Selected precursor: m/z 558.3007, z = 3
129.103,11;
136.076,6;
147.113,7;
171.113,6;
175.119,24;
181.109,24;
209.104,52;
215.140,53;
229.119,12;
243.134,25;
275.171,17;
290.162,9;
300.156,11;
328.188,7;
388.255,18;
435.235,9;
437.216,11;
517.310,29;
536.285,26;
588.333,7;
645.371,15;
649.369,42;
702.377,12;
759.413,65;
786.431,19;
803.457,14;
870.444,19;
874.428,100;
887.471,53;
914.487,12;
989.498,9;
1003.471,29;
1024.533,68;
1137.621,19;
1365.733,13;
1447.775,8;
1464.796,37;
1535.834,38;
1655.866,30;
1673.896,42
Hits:
1. HAVEVLHQNQGALTR - very high, 99%
Molecular formula: C71H117N25O22
Error: -0.1 ppm
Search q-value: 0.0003
Ion assignments: {"1024.53": "y9", "759.41": "y7", "215.14": "internal LT", "887.47": "y8", "209.10": "b2", "649.37": "b6", "1535.83": "y14", "1464.80": "y13", "517.31": "y5", "536.29": "b5", "175.12": "y1", "181.11": "a2", "870.44": "y8-NH3", "786.43": "b7", "1137.62": "y10", "645.37": "y6", "1365.73": "y12", "229.12": "internal VE", "914.49": "b8", "300.16": "internal AVE", "437.22": "b4", "290.16": "b3-H2O", "435.24": "y8-H2O++", "1447.78": "y13-NH3", "328.19": "internal VEV", "171.11": "internal AV"}

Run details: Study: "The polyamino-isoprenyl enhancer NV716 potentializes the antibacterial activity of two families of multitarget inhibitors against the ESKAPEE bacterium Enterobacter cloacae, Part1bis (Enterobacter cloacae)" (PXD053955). The sample originates from Enterobacter cloacae. Sample conditions: strain: ATCC 23355; material: cell lysate; extract: streptavidin enrichment of click-labelled proteins. Digestion was done with trypsin. Spectrometer: Q Exactive Plus. Fragment peaks have been charge-reduced to 1+ wherever their charge could be determined.